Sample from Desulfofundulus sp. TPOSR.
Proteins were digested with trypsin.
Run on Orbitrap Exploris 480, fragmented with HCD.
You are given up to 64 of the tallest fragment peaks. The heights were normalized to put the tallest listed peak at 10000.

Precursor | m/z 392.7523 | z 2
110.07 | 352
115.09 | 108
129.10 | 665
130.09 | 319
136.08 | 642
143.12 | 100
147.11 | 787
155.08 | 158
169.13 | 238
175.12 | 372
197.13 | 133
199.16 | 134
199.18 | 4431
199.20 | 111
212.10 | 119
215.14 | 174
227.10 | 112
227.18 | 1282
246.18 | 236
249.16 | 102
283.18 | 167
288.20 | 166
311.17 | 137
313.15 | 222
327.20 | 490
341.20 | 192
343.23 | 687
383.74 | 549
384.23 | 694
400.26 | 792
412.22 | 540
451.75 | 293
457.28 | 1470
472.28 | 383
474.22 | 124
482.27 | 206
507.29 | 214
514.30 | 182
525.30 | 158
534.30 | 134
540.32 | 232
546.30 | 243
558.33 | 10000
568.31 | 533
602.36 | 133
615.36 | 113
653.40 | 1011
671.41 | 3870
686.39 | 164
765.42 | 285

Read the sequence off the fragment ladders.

Precursor at m/z 392.7523 and 2+, hence neutral mass 783.490 Da.

With water plus a proton (19.018) as the starting point, the y ladder from the C-terminus reads:
y1 147.11: +128.09 = K
y2 246.18: +99.07 = V
y3 343.23: +97.05 = P
y4 400.26: +57.03 = G
y5 457.28: +57.02 = G
y6 558.33: +101.05 = T
y7 671.41: +113.08 = L/I
Subtracting the last y ion from MH+: 113.09 = L/I

ILTGGPVK is the matched peptide, and its calculated mass is 783.485 Da. Note that the steps do not separate L from I.

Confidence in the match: 0.99
What each peak is: 147.11 is y1, 246.18 is y2, 343.23 is y3, 400.26 is y4, 457.28 is y5, 558.33 is y6, 671.41 is y7, 227.18 is b2, 129.10 is y1-H2O, 130.09 is y1-NH3, 540.32 is y6-H2O, 653.40 is y7-H2O, 327.20 is y7-H2O 2+, 199.18 is a2, 383.74 is p-H2O 2+, 155.08 is GP internal, 169.13 is PV-CO internal, 197.13 is PV internal, 212.10 is GGP internal, 215.14 is LT internal, 311.17 is GGPV internal, 313.15 is TGGP internal